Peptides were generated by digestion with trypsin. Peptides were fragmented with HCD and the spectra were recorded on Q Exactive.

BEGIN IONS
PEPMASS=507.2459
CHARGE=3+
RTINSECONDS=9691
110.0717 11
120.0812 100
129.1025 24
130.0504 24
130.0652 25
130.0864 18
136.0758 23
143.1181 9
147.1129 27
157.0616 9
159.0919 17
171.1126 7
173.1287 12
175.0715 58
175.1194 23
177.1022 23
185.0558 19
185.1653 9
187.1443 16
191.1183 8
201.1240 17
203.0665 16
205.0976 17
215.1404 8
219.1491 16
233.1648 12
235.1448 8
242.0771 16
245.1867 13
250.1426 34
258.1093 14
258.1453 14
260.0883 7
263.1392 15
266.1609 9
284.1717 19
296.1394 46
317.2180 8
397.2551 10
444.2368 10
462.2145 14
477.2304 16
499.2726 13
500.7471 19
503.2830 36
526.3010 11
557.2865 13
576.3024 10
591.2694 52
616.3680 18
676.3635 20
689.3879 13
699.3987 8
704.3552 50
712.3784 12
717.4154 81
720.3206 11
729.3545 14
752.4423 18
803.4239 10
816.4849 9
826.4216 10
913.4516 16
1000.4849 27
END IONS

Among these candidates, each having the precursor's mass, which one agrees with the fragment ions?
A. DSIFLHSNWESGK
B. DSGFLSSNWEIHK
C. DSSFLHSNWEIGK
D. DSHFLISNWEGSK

B fits best. Matched b and y fragment ions: 4 for A, 12 for B, 3 for C and 3 for D.

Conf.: very high
Annotated peaks: 110.07 [Imm-H], 120.08 [Imm-F], 129.10 [y1-H2O], 130.09 [y1-NH3], 147.11 [y1], 159.09 [Imm-W], 175.07 [a2], 185.06 [b2-H2O], 203.07 [b2], 242.08 [b3-H2O], 260.09 [b3], 266.16 [y2-H2O], 284.17 [y2], 397.26 [y3], 500.75 [y8^2], 526.30 [y4], 557.29 [y9^2], 712.38 [y5], 826.42 [y6], 913.45 [y7], 1000.48 [y8]